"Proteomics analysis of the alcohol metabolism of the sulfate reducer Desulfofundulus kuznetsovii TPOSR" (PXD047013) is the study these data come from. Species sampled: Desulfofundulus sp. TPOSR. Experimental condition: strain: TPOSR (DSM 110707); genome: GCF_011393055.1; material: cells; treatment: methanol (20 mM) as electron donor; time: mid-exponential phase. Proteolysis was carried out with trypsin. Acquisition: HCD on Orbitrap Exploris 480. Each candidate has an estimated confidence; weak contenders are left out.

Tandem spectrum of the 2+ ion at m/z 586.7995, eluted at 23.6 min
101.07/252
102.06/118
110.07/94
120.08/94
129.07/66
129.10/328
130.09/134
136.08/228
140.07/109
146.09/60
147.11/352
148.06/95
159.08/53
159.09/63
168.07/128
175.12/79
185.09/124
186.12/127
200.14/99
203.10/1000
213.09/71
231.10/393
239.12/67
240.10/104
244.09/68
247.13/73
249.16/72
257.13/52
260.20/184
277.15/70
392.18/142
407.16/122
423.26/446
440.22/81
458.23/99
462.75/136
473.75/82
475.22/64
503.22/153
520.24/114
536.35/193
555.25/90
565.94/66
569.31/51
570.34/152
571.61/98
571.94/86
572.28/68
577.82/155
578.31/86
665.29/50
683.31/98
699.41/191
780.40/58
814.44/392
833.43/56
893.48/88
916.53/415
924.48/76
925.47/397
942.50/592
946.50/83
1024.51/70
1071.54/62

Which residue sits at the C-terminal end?
K = lysine.

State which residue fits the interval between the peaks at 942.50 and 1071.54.
The spacing comes out at 129.04. That corresponds to glutamate (E), residue mass 129.04.

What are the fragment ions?
101.07 [imm. Q], 102.06 [imm. E], 129.10 [y1-H2O], 130.09 [y1-NH3], 136.08 [imm. Y], 147.11 [y1], 203.10 [a2], 213.09 [b2-H2O], 231.10 [b2], 244.09 [internal-QD], 249.16 [internal-YI-CO], 260.20 [y2], 277.15 [internal-YI], 392.18 [internal-DYI], 407.16 [internal-QDY], 423.26 [y3], 462.75 [y7-H2O²⁺], 520.24 [internal-QDYI], 536.35 [y4], 555.25 [internal-DYIY], 699.41 [y5], 814.44 [y6], 924.48 [y7-H2O], 925.47 [y7-NH3], 942.50 [y7], 1071.54 [y8]

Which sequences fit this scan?
TEQDYIYIK
Confidence in the match: very high

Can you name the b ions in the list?
b2.